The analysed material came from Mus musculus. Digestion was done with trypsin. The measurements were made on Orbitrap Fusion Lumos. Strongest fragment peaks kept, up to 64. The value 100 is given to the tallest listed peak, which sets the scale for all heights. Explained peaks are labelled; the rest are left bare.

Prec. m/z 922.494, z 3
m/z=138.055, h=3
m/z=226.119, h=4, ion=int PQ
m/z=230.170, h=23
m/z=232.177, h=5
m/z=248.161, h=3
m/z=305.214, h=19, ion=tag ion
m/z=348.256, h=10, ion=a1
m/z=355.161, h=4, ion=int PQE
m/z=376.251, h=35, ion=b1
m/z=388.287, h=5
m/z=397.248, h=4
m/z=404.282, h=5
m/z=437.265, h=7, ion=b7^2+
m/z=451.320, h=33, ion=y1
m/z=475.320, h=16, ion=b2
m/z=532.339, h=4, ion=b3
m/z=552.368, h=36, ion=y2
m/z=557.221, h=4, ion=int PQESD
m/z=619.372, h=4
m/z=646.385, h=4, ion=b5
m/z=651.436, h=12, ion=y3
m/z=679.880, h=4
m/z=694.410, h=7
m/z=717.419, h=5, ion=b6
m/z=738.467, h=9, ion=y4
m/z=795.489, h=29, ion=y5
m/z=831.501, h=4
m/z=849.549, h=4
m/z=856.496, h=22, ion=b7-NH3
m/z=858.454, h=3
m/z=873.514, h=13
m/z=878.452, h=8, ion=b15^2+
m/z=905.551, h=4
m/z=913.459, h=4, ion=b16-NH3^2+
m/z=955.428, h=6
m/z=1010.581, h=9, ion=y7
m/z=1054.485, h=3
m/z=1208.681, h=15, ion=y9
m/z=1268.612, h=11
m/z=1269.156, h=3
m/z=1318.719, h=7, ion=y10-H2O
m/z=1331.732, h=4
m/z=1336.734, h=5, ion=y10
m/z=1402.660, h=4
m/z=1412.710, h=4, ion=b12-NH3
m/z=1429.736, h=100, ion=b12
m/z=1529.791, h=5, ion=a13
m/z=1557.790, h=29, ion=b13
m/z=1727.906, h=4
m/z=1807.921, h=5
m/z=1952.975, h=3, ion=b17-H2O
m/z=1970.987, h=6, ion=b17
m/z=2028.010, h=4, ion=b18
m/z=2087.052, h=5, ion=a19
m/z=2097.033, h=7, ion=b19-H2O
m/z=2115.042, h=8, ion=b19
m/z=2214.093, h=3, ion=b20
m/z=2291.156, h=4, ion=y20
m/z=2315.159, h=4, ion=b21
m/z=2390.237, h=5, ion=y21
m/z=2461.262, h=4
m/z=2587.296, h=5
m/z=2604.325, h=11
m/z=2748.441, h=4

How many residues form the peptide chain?
The peptide is 22 residues long.

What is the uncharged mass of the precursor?
Taking the proton mass 1.00728 off the m/z and then multiplying by 3 gives 2764.460 Da.

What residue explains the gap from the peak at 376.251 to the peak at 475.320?
That is a gap of 99.069, so it matches valine (V) (residue mass 99.068).

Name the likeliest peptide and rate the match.
(tmtpro)-AVGGGARPQESDQPTSQGSVTK(tmtpro) [99%]